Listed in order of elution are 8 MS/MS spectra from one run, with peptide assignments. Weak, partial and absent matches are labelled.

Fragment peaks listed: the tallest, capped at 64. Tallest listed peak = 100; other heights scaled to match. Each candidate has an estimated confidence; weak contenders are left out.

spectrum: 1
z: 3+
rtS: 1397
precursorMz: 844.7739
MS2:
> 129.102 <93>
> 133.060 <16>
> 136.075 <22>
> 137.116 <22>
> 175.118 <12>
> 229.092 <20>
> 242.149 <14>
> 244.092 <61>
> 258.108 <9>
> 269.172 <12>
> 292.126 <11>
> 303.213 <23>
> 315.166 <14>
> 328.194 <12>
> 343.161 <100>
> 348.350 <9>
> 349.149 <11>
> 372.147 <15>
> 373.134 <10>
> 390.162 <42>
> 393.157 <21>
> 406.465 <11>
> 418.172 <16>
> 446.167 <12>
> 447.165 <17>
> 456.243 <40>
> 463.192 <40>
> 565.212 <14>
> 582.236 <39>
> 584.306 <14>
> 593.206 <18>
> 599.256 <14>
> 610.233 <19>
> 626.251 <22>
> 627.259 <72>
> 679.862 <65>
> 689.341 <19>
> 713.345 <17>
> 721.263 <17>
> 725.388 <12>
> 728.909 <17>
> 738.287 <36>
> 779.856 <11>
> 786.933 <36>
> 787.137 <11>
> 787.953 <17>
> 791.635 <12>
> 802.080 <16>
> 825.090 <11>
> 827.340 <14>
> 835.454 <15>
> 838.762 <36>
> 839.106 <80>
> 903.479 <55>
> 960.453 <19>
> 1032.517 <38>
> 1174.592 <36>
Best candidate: KTETQEKN[Deamidated]TLPTKETIEQEKR
Match confidence: 80%
Could also be: KTETQ[Deamidated]EKNTLPTKETIEQEKR 10%
The site of the modification is ambiguous.
Protein: Thymosin beta-10 (TMSB10, P63313); Position in protein: 20-40
Assigned peaks (top candidate): y1 175.118, y2 303.213, int PTKE 456.243, y11^2+ 679.862, y5 689.341, y13^2+ 786.933, y14-H2O^2+ 835.454, parent-H2O^3+ 838.762, parent-NH3^3+ 839.106, y7 903.479, b8 960.453, y8 1032.517, b10 1174.592

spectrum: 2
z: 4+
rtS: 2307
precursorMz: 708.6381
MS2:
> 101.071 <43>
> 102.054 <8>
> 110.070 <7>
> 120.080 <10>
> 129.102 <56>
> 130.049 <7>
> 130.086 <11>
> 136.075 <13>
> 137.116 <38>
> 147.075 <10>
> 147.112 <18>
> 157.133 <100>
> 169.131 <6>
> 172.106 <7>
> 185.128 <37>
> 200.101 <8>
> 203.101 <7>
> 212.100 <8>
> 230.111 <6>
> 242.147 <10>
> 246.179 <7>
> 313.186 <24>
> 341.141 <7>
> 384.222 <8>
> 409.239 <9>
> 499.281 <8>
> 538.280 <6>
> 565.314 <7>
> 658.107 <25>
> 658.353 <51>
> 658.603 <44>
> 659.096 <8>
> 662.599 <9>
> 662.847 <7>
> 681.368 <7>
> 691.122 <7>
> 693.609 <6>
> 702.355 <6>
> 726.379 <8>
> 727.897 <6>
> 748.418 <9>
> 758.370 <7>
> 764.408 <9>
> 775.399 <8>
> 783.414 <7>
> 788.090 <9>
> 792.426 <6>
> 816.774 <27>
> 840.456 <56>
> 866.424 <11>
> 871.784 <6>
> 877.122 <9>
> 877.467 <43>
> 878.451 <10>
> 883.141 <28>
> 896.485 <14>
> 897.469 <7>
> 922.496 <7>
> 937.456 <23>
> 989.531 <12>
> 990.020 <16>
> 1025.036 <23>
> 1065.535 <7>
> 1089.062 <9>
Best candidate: ALQASALKAWGGKKENLKAAQEEYVK
Match confidence: 99%
Mods: none; Matched intensity: 55%; Bond coverage: 11 of 25; Protein: Fructose-bisphosphate aldolase A (ALDOA, P04075); Position in protein: 305-330
Assigned peaks: immonium Q 101.071, immonium E 102.054, y1-H2O 129.102, y1-NH3 130.086, immonium Y 136.075, y1 147.112, a2 157.133, int QA-CO 172.106, b2 185.128, int QA 200.101, int ASA-H2O 212.100, int ASA 230.111, int LQ 242.147, y2 246.179, b3 313.186, b4 384.222, y3 409.239, y4 538.280, y12-H2O^2+ 702.355, y22^3+ 816.774, y23^3+ 840.456, y7 866.424, y24^3+ 883.141, y16^2+ 896.485, y8 937.456, y18^2+ 1025.036

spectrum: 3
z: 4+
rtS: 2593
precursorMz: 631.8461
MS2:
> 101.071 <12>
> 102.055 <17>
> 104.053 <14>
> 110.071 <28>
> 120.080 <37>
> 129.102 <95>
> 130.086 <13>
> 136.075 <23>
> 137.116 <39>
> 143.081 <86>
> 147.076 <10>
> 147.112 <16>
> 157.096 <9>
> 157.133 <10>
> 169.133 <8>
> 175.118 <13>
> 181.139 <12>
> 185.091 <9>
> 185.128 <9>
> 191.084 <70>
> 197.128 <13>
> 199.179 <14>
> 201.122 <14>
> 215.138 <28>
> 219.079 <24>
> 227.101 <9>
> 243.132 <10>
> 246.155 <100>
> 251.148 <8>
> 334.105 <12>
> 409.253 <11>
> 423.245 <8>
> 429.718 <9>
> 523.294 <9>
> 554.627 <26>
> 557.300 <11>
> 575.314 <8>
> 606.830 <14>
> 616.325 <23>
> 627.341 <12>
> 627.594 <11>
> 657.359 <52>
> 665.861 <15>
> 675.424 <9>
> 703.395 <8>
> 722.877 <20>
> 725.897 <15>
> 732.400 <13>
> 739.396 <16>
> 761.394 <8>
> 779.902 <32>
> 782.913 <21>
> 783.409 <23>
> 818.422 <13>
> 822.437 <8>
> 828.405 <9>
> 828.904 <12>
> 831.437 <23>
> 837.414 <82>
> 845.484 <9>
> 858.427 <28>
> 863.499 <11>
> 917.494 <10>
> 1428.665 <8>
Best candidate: ELLHKELPSFVGEKVDEEGLKK
Match confidence: 99%
Mods: none; Matched intensity: 37%; Bond coverage: 11 of 21; Protein: Protein S100-A2 (S100A2, P29034); Position in protein: 37-58
Assigned peaks: a1 102.055, immonium H 110.071, immonium F 120.080, y1-H2O 129.102, y1-NH3 130.086, y1 147.112, a2 215.138, b2 243.132, b7-H2O^2+ 423.245, y9^2+ 523.294, y15^3+ 554.627, y11^2+ 616.325, parent-H2O^4+ 627.341, parent-H2O^4+ M+1 627.594, y12^2+ 665.861, y6 703.395, b6-H2O 732.400, y13^2+ 739.396, y14^2+ 782.913, y14^2+ M+1 783.409, y7 818.422, y15-H2O^2+ 822.437, y15^2+ 831.437, b7-H2O 845.484, b7 863.499, y8 917.494

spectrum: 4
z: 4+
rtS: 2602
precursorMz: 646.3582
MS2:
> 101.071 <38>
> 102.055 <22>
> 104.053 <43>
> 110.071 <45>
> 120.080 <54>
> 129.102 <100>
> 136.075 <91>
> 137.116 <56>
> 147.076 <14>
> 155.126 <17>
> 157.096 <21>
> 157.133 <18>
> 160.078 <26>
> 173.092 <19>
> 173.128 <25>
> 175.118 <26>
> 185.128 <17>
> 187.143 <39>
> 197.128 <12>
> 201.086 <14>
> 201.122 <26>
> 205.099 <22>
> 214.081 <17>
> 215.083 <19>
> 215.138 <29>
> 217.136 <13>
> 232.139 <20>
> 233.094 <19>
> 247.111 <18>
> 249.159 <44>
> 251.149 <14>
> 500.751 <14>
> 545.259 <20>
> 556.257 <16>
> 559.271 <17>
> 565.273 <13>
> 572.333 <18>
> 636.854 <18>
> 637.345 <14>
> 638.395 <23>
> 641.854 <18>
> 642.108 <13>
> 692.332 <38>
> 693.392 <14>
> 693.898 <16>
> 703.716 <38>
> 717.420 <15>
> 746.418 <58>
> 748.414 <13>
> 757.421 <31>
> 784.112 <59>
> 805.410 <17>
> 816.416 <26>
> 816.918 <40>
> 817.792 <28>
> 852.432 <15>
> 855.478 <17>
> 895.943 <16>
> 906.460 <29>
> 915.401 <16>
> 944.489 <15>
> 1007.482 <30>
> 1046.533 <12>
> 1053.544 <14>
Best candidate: MTLKNREPVQLETLSIRGNNIR
Match confidence: 90%
Mods: none; Matched intensity: 32%; Bond coverage: 10 of 21; Protein: Small nuclear ribonucleoprotein Sm D1 (SNRPD1, P62314); Position in protein: 45-66
Assigned peaks: immonium Q 101.071, immonium E 102.055, immonium M 104.053, y1 175.118, a2 205.099, b2-H2O 215.083, b2 233.094, y10^2+ 572.333, y11^2+ 636.854, parent-H2O^4+ 641.854, parent-NH3^4+ 642.108, y12^2+ 693.392, y12^2+ M+1 693.898, y18^3+ 703.716, y19^3+ 746.418, y13-H2O^2+ 748.414, y13^2+ 757.421, y20^3+ 784.112, y21^3+ 817.792, y15^2+ 855.478

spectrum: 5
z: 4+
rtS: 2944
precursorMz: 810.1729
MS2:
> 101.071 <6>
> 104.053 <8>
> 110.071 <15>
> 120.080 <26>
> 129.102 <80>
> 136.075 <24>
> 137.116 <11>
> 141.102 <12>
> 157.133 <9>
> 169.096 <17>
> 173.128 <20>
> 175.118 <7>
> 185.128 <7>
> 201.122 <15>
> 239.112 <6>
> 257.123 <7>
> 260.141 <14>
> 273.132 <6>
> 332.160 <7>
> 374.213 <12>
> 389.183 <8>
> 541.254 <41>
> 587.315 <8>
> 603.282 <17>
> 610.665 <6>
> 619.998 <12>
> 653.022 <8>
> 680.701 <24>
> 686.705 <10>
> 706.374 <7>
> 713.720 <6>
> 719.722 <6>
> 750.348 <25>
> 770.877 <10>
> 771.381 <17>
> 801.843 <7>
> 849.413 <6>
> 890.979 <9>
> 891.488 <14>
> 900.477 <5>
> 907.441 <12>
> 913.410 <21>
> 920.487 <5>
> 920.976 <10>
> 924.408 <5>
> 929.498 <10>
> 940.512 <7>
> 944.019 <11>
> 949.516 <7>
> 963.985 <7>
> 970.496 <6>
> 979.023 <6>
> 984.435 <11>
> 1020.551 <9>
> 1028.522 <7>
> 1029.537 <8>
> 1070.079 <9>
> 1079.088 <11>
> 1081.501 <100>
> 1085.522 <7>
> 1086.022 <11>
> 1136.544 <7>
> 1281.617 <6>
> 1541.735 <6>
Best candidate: MKETAEAYLGKKVTHAVVTVPAYFNDAQR
Match confidence: 90%
Mods: none; Matched intensity: 60%; Bond coverage: 12 of 28; Protein: Endoplasmic reticulum chaperone BiP (HSPA5, P11021); Position in protein: 153-181
Assigned peaks: immonium Q 101.071, immonium M 104.053, immonium H 110.071, immonium F 120.080, immonium Y 136.075, int PA-CO 141.102, int PA 169.096, int VT-CO 173.128, y1 175.118, int VT 201.122, int TH 239.112, b2 260.141, int PAY 332.160, y3 374.213, b3 389.183, y9^2+ 541.254, y5 603.282, b17^3+ 619.998, b18^3+ 653.022, b19^3+ 686.705, b20^3+ 719.722, y6 750.348, y7 913.410, b17-H2O^2+ 920.487, b17-NH3^2+ 920.976, b8 924.408, b17^2+ 929.498, b18^2+ 979.023, b19-H2O^2+ 1020.551, b20-H2O^2+ 1070.079, b20^2+ 1079.088, y9 1081.501, y11 1281.617

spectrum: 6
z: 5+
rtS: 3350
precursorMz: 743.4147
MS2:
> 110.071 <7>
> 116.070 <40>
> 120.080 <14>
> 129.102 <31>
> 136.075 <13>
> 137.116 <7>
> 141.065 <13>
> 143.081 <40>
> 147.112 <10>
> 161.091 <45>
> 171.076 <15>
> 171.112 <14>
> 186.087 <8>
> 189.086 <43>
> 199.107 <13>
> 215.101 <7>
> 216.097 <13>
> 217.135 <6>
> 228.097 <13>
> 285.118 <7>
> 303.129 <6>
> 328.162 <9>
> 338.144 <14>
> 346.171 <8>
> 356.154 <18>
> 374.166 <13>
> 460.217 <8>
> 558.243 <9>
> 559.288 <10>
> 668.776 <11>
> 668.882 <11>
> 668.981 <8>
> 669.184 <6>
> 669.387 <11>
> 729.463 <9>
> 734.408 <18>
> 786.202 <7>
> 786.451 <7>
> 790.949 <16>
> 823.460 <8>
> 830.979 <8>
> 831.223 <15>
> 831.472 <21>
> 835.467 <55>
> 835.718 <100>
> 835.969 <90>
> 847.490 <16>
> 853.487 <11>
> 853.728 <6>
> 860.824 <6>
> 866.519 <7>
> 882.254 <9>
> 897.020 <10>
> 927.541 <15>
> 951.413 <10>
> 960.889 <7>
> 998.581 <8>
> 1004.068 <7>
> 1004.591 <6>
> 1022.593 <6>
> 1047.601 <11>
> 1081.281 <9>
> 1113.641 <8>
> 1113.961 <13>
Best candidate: STGGAPTFNVTVTKTDKTLVLLMGKEGVHGGLINKK picked at isotope +1
Match confidence: 90%
Mods: none; Matched intensity: 42%; Bond coverage: 17 of 35; Protein: Profilin-1 (PFN1, P07737); Position in protein: 92-127
Assigned peaks: immonium H 110.071, immonium F 120.080, y1-H2O 129.102, y1 147.112, a2 161.091, b2-H2O 171.076, int GGA 186.087, b2 189.086, int TGG 216.097, b3-H2O 228.097, b4-H2O 285.118, b4 303.129, a5 346.171, b5-H2O 356.154, b5 374.166, int PTFN 460.217, int PTFNV 559.288, y13^2+ 668.882, y13^2+ M+1 669.387, y7 729.463, y14^2+ 734.408, y15^2+ 790.949, y16^2+ 847.490, y24^3+ 860.824, y8 866.519, y17^2+ 897.020, y26^3+ 927.541, y28^3+ 998.581, y10 1022.593, y29^3+ 1047.601, y30^3+ 1081.281, y31^3+ 1113.641

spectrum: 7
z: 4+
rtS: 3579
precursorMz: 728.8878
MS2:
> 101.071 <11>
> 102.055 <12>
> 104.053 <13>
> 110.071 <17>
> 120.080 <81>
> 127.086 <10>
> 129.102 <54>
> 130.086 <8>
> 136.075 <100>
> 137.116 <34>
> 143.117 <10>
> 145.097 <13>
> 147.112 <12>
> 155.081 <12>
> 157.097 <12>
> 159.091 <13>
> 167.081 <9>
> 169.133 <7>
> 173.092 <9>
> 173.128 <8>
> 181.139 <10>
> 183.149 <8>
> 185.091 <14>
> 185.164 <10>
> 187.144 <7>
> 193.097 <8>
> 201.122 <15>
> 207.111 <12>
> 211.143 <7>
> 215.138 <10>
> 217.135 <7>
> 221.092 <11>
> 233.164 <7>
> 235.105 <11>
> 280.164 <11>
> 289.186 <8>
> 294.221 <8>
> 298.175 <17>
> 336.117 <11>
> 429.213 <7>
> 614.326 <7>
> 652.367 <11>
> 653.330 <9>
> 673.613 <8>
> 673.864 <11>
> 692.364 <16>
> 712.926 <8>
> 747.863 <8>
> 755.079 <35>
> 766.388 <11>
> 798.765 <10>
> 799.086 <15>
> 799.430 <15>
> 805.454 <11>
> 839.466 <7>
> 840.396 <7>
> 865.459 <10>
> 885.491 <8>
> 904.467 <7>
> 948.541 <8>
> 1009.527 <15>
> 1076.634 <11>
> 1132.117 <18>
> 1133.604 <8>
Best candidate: YGPSLMPGGNKEAWPHIKTIFQGIAAK picked at isotope +1
Match confidence: 90%
Mods: none; Matched intensity: 66%; Bond coverage: 9 of 26; Protein: 6-phosphogluconate dehydrogenase, decarboxylating (PGD, P52209); Position in protein: 137-163
Assigned peaks: immonium Q 101.071, immonium E 102.055, immonium M 104.053, immonium H 110.071, immonium F 120.080, int GP-CO 127.086, y1-H2O 129.102, y1-NH3 130.086, immonium Y 136.075, y3^2+ 145.097, y1 147.112, int GP 155.081, int PS-CO 157.097, immonium W 159.091, int PS-H2O 167.081, int PS 185.091, int TI-CO 187.144, a2 193.097, y2-NH3 201.122, int TI 215.138, b2 221.092, int PSL-H2O 280.164, y3 289.186, int PSL 298.175, int PSLM 429.213, y25^4+ 673.613, y25^4+ M+1 673.864, y21^3+ 755.079, y22^3+ 798.765, y14^2+ 805.454, y24^3+ 865.459, y9 948.541, y10 1076.634, y21^2+ 1132.117

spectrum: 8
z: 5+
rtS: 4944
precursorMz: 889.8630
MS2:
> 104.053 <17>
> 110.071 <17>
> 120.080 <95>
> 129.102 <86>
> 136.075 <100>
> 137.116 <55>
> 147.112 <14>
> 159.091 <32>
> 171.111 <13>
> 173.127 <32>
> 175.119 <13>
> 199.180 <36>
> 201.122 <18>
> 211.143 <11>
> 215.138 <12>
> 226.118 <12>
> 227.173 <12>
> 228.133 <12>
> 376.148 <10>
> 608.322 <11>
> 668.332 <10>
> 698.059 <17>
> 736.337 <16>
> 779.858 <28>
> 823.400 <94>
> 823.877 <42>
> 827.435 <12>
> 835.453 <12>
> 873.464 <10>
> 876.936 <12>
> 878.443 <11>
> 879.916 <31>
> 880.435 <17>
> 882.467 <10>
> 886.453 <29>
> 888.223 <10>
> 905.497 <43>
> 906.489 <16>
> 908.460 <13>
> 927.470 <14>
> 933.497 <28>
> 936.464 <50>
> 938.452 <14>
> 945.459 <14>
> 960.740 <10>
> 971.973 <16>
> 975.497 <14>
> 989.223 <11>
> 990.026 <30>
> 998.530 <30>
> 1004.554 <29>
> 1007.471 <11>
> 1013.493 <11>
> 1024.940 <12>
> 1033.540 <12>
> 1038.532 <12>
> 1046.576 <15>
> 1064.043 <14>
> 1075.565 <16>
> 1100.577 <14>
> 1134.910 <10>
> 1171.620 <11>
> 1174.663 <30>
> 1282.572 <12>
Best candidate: QKAEADKNDKSVKDLVILLYETALLSSGFSLEDPQTHANR picked at isotope +1
Match confidence: 50%
Could also be: QKAEADKN[Deamidated]DKSVKDLVILLYETALLSSGFSLEDPQTHANR 5%
Either deamidation, or the instrument picked a heavier isotope.
Assigned peaks (top candidate): immonium H 110.071, b2-H2O^2+ 120.080, immonium Y 136.075, y1 175.119, y13^2+ 736.337, y14^2+ 779.858, y7 823.400, b15-NH3^2+ 827.435, b16-NH3^2+ 876.936, y16^2+ 879.916, y17-H2O^2+ 927.470, b17-NH3^2+ 933.497, y17^2+ 936.464, y8 938.452, y18^2+ 971.973, b18-NH3^2+ 990.026, b18^2+ 998.530, y19-H2O^2+ 1013.493, b19-NH3^2+ 1046.576

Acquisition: This one is from Homo sapiens. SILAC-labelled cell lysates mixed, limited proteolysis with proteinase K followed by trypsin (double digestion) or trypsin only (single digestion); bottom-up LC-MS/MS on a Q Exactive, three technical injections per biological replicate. Experimental condition: material: cell lysate; method: SILAC, Q Exactive; silac pair: MCF-10A vs MCF-7. The sample was digested using trypsin. Precursors were fragmented using HCD.